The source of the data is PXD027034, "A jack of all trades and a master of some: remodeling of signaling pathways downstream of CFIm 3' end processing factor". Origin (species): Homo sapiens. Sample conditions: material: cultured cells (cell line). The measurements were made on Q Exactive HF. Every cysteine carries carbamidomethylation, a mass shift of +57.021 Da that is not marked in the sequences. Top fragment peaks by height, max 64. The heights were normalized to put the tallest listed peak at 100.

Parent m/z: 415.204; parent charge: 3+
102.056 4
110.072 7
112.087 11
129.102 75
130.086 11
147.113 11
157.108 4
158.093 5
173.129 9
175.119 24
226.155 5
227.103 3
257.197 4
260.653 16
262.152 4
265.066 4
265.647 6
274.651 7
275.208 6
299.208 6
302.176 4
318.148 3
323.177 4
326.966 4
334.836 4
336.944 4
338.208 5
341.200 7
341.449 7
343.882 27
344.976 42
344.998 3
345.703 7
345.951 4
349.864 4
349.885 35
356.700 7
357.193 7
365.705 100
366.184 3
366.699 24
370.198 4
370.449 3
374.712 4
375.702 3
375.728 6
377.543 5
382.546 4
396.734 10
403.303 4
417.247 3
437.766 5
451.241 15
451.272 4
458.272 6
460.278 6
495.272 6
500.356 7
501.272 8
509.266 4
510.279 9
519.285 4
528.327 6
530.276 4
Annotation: 147.11 is y1 +K, 275.21 is y2 +K, 403.30 is y3 +K, 500.36 is y4 +P, 299.21 is y5²⁺ +P, 130.09 is y1-NH3, 257.20 is y2-H2O, 495.27 is y8-H3PO4²⁺, 129.10 is a2, 382.55 is p-H3PO4³⁺, 112.09 is immonium R-NH3
Likeliest peptide: GVS[+79.9663]RS[+79.9663]PPKKK (prob. 99%)
Modified residues: phosphorylation on S3 and phosphorylation on S5
Molecular formula: C47H88N16O19P2
Theoretical neutral mass: 1242.5887 Da
Matched intensity: 22%
Bond coverage: 5 of 9
Protein match: Smad nuclear-interacting protein 1 (SNIP1, Q8TAD8)
Location: 72-81
Residues the ladder does not order: G1-S5